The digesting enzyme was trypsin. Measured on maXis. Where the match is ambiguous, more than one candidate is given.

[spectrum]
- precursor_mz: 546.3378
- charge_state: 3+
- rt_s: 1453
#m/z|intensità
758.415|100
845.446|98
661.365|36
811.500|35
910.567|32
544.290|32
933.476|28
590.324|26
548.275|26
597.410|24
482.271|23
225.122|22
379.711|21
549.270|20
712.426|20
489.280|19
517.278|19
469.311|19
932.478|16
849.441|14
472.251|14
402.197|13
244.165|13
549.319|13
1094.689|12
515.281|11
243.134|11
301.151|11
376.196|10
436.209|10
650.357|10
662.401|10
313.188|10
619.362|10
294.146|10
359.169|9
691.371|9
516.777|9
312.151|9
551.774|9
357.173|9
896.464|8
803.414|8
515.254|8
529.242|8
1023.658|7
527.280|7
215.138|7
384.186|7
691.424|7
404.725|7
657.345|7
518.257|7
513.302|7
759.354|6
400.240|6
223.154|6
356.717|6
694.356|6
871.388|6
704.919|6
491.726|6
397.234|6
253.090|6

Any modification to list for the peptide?
None to report.

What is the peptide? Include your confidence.
- VLTTQAIVVDKPKPK	0.99

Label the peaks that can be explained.
y2+ 244.165, y6++ 356.717, y4+ 469.311, y5+ 597.410, y12++ 662.401, y6+ 712.426, y7+ 811.500, y8+ 910.567, y9+ 1023.658, y10+ 1094.689

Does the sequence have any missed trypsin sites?
None present.

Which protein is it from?
Chaperonin 60 subunit alpha 1, chloroplastic (CPN60A1, P21238), residues 560 to 574 (other genes whose proteins hold it: 2).

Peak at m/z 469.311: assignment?
m/z 469.311 is labelled y4+, which refers to the last 4 residues (PKPK), charge 1+.

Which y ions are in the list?
y2, y4, y5, y6, y7, y8, y9, y10 and y12.